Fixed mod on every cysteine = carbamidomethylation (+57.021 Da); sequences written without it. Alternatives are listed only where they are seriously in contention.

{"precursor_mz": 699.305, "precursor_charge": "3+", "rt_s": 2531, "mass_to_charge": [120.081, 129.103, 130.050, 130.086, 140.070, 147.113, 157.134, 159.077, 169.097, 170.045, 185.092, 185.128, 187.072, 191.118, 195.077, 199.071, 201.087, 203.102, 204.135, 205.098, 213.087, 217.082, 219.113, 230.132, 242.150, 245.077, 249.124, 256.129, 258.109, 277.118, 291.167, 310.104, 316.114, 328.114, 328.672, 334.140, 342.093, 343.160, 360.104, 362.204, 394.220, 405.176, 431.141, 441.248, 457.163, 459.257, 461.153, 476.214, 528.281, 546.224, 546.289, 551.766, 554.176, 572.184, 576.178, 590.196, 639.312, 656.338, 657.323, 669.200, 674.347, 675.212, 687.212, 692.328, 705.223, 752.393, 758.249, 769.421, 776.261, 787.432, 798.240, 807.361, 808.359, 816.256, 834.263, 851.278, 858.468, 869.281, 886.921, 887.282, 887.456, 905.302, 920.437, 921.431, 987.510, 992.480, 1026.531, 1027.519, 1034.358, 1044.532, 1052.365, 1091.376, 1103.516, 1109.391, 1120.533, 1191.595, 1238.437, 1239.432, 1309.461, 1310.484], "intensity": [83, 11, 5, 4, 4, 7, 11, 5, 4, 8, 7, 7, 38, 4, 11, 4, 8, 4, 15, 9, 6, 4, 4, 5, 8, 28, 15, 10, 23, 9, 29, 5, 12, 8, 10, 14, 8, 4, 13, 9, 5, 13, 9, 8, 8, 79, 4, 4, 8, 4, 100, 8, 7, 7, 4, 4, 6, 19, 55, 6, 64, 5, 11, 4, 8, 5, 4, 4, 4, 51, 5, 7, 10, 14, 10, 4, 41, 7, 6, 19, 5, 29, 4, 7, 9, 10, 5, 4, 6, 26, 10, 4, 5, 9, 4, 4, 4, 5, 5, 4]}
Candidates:
* ETDEDDEAFGEALQSPASGK - near certain
Formula: C86H130N22O39
Share of listed intensity explained: 82%
Neutral mass: 2094.893 Da
Residues the ladder does not order: E1-D5
Peak labels: 120.08 = immonium F, 129.10 = y1-H2O, 130.09 = y1-NH3, 147.11 = y1, 157.13 = int. AL-CO, 159.08 = int. AS, 169.10 = int. PA, 185.09 = int. SP, 185.13 = int. AL, 187.07 = int. GE, 191.12 = int. AF-CO, 199.07 = int. TD-H2O, 201.09 = int. EA, 203.10 = a2, 204.14 = y2, 205.10 = int. FG, 213.09 = b2-H2O, 217.08 = int. TD, 219.11 = int. AF, 230.13 = y5(2+), 242.15 = int. LQ, 245.08 = int. DE, 256.13 = int. SPA, 258.11 = int. GEA, 291.17 = y3, 316.11 = int. DEA, 328.11 = b3-H2O, 328.67 = y7-H2O(2+), 334.14 = int. FGE, 342.09 = int. DED-H2O, 343.16 = int. SPAS, 360.10 = int. DED, 362.20 = y4, 394.22 = y8(2+), 405.18 = int. EAFG, 431.14 = int. DDEA, 441.25 = y5-H2O, 459.26 = y5, 461.15 = int. TDED, 528.28 = y6-H2O, 546.29 = y6, 572.18 = b5-H2O, 590.20 = b5, 656.34 = y7-H2O, 657.32 = y7-NH3, 674.35 = y7, 687.21 = b6-H2O, 705.22 = b6, 769.42 = y8-H2O, 787.43 = y8, 816.26 = b7-H2O, 834.26 = b7, 858.47 = y9, 905.30 = b8, 987.51 = y10, 1026.53 = y11-H2O, 1034.36 = b9-H2O, 1044.53 = y11, 1052.37 = b9, 1091.38 = b10-H2O, 1109.39 = b10, 1191.60 = y12, 1238.44 = b11, 1239.43 = b11 13C, 1309.46 = b12

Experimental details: Sample origin: Homo sapiens. The digesting enzyme was trypsin. Precursor fragmentation: HCD.